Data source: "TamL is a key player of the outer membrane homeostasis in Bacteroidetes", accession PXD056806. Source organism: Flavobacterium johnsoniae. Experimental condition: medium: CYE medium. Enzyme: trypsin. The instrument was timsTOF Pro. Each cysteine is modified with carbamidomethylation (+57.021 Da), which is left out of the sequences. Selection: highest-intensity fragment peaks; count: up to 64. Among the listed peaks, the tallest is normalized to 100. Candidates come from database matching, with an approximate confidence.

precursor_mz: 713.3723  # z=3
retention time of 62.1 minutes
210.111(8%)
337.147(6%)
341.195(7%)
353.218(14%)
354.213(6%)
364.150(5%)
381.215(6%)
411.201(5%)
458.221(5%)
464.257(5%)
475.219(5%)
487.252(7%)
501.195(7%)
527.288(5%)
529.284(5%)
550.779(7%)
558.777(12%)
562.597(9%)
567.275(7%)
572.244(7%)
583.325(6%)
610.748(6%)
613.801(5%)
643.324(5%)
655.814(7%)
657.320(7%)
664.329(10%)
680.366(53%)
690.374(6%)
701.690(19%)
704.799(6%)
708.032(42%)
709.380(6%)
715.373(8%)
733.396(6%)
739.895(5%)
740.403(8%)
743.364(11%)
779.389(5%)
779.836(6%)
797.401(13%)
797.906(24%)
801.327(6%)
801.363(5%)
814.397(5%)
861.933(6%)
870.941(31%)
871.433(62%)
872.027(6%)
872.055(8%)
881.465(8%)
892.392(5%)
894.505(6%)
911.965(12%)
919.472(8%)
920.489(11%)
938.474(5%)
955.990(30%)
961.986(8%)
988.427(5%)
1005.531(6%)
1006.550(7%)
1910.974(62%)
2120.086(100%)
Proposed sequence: QVAVFDTAFHQTIPVEAHK (secure)
Molecular formula: C98H148N26O28
Precursor mass error: -0.3 ppm
Explained intensity: 42%
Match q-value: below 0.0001
Protein match: Acetate kinase (ackA, A5FE24)
Protein positions: 142-160
Species: Flavobacterium johnsoniae
Precursor neutral mass: 2137.095 Da
Peak assignments:
210.111(8%) (?)
337.147(6%) (?)
341.195(7%) (?)
353.218(14%) (?)
354.213(6%) (?)
364.150(5%) (int FDT)
381.215(6%) (b4-17)
411.201(5%) (?)
458.221(5%) (?)
464.257(5%) (?)
475.219(5%) (?)
487.252(7%) (?)
501.195(7%) (?)
527.288(5%) (b5-18)
529.284(5%) (?)
550.779(7%) (?)
558.777(12%) (b10^2)
562.597(9%) (?)
567.275(7%) (?)
572.244(7%) (?)
583.325(6%) (y5)
610.748(6%) (?)
613.801(5%) (b11-18^2)
643.324(5%) (?)
655.814(7%) (?)
657.320(7%) (?)
664.329(10%) (b12-18^2)
680.366(53%) (y6)
690.374(6%) (?)
701.690(19%) (?)
704.799(6%) (?)
708.032(42%) (?)
709.380(6%) (?)
715.373(8%) (?)
733.396(6%) (?)
739.895(5%) (y13^2)
740.403(8%) (y13^2 M+1)
743.364(11%) (b7-18)
779.389(5%) (?)
779.836(6%) (?)
797.401(13%) (y14^2)
797.906(24%) (y14^2 M+1)
801.327(6%) (?)
801.363(5%) (?)
814.397(5%) (b8-18)
861.933(6%) (y15-18^2)
870.941(31%) (y15^2)
871.433(62%) (?)
872.027(6%) (?)
872.055(8%) (?)
881.465(8%) (?)
892.392(5%) (?)
894.505(6%) (y8)
911.965(12%) (y16-17^2)
919.472(8%) (b17-17^2)
920.489(11%) (y16^2)
938.474(5%) (?)
955.990(30%) (y17^2)
961.986(8%) (?)
988.427(5%) (?)
1005.531(6%) (y18^2)
1006.550(7%) (?)
1910.974(62%) (y17)
2120.086(100%) (?)